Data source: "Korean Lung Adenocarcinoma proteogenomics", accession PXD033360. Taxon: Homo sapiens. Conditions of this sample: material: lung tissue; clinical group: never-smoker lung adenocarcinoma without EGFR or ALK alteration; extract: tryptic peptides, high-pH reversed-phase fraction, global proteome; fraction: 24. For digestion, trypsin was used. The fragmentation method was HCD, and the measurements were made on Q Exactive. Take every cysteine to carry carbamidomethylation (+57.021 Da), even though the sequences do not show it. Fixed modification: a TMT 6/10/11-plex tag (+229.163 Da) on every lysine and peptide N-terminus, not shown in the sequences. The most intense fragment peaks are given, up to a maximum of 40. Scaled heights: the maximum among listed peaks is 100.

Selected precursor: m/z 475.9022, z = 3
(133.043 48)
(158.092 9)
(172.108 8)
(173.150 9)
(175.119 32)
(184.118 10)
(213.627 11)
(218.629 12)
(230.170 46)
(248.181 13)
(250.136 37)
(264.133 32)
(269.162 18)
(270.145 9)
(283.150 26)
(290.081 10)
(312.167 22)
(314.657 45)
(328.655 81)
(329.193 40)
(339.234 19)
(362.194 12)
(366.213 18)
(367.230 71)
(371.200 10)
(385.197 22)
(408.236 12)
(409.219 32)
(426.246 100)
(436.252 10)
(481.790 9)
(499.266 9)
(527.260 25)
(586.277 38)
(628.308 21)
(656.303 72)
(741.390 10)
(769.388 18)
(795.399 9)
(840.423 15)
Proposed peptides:
#1 HCELACPPGR (prob. 99%)
PTMs: only the fixed ones | Molecular formula: C56[13C]4H97N18[15N]O17S2 | Precursor mass error: -0.6 ppm | Order not fixed by the main ion series: P8-G9
Annotated peaks:
y1 175.119
y3 329.193
y4 426.246
y4 2+ 213.627
y5 586.277
b1 367.230
b1 2+ 184.118
b2 527.260
b2 2+ 264.133
b3 656.303
b3 2+ 328.655
b4 769.388
b4 2+ 385.197
b5 840.423
y1-NH3 158.092
y3-NH3 312.167
y4-H2O 408.236
y4-NH3 409.219
a1 339.234
a2 499.266
a3 628.308
a4 741.390
int(CE) 290.081
immonium C(cam) 133.043
intact tag 230.170